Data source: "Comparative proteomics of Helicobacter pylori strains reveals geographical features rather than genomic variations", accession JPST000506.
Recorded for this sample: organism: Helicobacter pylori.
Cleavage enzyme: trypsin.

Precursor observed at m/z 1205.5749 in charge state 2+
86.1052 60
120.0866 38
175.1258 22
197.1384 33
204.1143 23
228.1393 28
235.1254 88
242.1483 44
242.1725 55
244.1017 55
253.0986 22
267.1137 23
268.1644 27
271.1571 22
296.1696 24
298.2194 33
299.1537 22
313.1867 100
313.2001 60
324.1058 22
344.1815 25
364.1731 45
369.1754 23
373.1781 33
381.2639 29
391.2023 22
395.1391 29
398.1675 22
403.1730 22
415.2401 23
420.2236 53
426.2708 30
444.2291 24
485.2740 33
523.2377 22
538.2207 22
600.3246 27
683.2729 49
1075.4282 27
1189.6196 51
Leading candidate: IQAILMAFPHEFGDWAYC(+57.02)IK
ID confidence: low, 60%
Alternative assignments: none of these (low, 40%)
Neutral mass: 2409.135 Da
Ion assignments:
86.1052 60 "n/a"
120.0866 38 "n/a"
175.1258 22 "n/a"
197.1384 33 "n/a"
204.1143 23 "n/a"
228.1393 28 "n/a"
235.1254 88 "n/a"
242.1483 44 "b2"
242.1725 55 "n/a"
244.1017 55 "n/a"
253.0986 22 "n/a"
267.1137 23 "n/a"
268.1644 27 "n/a"
271.1571 22 "n/a"
296.1696 24 "n/a"
298.2194 33 "n/a"
299.1537 22 "n/a"
313.1867 100 "b3"
313.2001 60 "n/a"
324.1058 22 "n/a"
344.1815 25 "n/a"
364.1731 45 "n/a"
369.1754 23 "n/a"
373.1781 33 "n/a"
381.2639 29 "n/a"
391.2023 22 "n/a"
395.1391 29 "n/a"
398.1675 22 "n/a"
403.1730 22 "n/a"
415.2401 23 "n/a"
420.2236 53 "y3"
426.2708 30 "b4"
444.2291 24 "n/a"
485.2740 33 "n/a"
523.2377 22 "n/a"
538.2207 22 "n/a"
600.3246 27 "n/a"
683.2729 49 "n/a"
1075.4282 27 "n/a"
1189.6196 51 "n/a"